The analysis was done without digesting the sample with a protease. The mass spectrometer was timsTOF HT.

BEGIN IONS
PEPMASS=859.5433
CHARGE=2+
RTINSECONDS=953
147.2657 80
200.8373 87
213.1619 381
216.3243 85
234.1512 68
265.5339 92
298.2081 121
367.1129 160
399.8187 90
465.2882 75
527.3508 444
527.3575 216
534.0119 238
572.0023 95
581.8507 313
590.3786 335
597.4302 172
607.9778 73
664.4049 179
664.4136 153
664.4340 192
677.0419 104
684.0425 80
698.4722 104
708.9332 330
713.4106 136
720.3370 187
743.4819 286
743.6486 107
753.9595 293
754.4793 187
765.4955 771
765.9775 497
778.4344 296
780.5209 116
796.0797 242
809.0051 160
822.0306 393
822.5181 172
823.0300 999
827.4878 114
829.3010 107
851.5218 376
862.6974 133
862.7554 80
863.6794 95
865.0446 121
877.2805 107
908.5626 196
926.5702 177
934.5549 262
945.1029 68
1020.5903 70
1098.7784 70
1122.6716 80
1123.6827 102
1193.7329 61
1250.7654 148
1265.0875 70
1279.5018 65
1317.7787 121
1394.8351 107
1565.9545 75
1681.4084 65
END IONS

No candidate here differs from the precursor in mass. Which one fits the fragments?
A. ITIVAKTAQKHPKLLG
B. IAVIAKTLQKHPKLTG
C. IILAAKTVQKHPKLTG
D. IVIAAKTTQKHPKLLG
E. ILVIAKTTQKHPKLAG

D; IVIAAKTTQKHPKLLG.

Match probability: 99%
Fragment ions: b2 213.16, y5 527.36, y6 664.41, b13++ 708.93, b14++ 765.50, b15++ 822.03, b9-H2O 908.56, b9 926.57, y10 1122.67, y10 13C 1123.68, y11 1250.77